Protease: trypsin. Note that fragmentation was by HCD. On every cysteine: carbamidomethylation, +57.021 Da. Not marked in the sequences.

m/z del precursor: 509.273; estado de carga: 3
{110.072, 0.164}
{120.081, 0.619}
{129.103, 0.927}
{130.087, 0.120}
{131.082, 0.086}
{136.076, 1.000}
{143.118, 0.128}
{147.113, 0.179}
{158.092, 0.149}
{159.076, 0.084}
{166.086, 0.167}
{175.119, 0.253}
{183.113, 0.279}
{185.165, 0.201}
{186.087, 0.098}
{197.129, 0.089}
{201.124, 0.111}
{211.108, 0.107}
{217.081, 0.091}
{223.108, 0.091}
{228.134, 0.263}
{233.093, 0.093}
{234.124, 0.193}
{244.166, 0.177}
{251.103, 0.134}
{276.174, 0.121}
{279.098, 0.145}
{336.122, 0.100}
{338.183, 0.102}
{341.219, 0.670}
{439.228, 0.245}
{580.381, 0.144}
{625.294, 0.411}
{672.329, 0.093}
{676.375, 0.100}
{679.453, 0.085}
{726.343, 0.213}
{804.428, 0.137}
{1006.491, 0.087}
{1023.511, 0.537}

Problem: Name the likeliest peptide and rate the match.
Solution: LNFKPSLTDATYR
Estimated confidence: confident
Also possible: nothing close

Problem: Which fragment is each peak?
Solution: {"120.081": "immonium F", "136.076": "immonium Y", "158.092": "y_1-NH3", "175.119": "y_1", "183.113": "internal SL-H2O", "201.124": "internal SL", "211.108": "b_2-NH3", "217.081": "internal TD", "228.134": "b_2", "338.183": "y_2", "439.228": "y_3", "625.294": "y_5", "726.343": "y_6", "1006.491": "y_9-NH3", "1023.511": "y_9"}